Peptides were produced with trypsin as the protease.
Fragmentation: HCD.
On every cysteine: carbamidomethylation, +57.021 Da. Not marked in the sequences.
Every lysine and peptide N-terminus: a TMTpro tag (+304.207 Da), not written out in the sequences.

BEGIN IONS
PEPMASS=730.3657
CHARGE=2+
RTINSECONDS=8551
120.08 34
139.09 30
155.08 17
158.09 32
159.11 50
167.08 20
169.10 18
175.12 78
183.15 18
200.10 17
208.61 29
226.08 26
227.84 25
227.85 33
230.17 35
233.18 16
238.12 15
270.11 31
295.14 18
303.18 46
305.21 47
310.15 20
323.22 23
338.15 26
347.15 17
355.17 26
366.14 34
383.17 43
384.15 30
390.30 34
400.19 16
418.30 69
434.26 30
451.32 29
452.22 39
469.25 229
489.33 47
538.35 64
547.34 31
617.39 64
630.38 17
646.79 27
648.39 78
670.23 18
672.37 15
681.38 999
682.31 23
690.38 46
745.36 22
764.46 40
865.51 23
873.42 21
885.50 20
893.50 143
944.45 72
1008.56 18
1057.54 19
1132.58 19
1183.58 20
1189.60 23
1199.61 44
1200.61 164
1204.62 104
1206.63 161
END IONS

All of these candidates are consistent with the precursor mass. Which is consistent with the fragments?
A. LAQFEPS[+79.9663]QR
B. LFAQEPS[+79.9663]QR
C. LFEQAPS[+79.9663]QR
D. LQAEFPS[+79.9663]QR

Chosen: A (LAQFEPS[+79.9663]QR). Per candidate, the matched b and y ions number 7 for A, 5 for B, 4 for C and 5 for D.

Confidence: 0.99
Fragment assignments:
| m/z | ion |
|---|---|
| 681.38 | precursor-H3PO4++ |
| 469.25 | y4-H3PO4 |
| 893.50 | b5 |
| 175.12 | y1 |
| 944.45 | y8-H3PO4 |
| 418.30 | b1 |
| 617.39 | b3 |
| 489.33 | b2 |
| 305.21 | whole tag |
| 303.18 | y2 |
| 764.46 | b4 |
| 120.08 | F immonium |
| 390.30 | a1 |
| 158.09 | y1-NH3 |
| 865.51 | a5 |
| 745.36 | y6-H3PO4 |
| 873.42 | y7-H3PO4 |
| 200.10 | internal AQ |